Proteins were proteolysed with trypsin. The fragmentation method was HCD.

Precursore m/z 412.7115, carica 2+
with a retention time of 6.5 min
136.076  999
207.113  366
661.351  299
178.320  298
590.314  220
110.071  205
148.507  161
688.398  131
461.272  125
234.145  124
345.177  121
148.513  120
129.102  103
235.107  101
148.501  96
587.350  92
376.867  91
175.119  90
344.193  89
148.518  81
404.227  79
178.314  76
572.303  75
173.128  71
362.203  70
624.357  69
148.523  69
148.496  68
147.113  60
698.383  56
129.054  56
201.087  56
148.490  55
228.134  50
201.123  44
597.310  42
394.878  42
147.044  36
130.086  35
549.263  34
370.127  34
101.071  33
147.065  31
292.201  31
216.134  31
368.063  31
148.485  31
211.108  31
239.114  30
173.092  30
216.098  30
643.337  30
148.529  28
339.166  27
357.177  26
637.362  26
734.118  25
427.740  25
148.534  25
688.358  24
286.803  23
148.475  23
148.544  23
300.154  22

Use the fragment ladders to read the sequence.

For the precursor at m/z 412.7115 in charge state 2+, the neutral mass is 823.408 Da.

y ions: C-terminus first, starting mass water plus a proton (19.018):
y1 147.113: +128.095 = K
y2 234.145: +87.032 = S
y3 362.203: +128.058 = Q
y4 461.272: +99.069 = V
y5 590.314: +129.042 = E
y6 661.351: +71.037 = A
Taking the last y ion from MH+ leaves 163.06 = Y

The match is YAEVQSK (calculated mass 823.408 Da).

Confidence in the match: firm, 99%
Ion assignments: 101.071 (imm(Q)) | 129.102 (y1-H2O) | 130.086 (y1-NH3) | 136.076 (imm(Y)) | 147.113 (y1) | 173.092 (int AE-CO) | 201.087 (int AE) | 207.113 (a2) | 216.098 (int QS) | 216.134 (y2-H2O) | 228.134 (int VQ) | 234.145 (y2) | 235.107 (b2) | 300.154 (int AEV) | 339.166 (int EVQ-H2O) | 344.193 (y3-H2O) | 345.177 (y3-NH3) | 357.177 (int EVQ) | 362.203 (y3) | 461.272 (y4) | 572.303 (y5-H2O) | 590.314 (y5) | 643.337 (y6-H2O) | 661.351 (y6)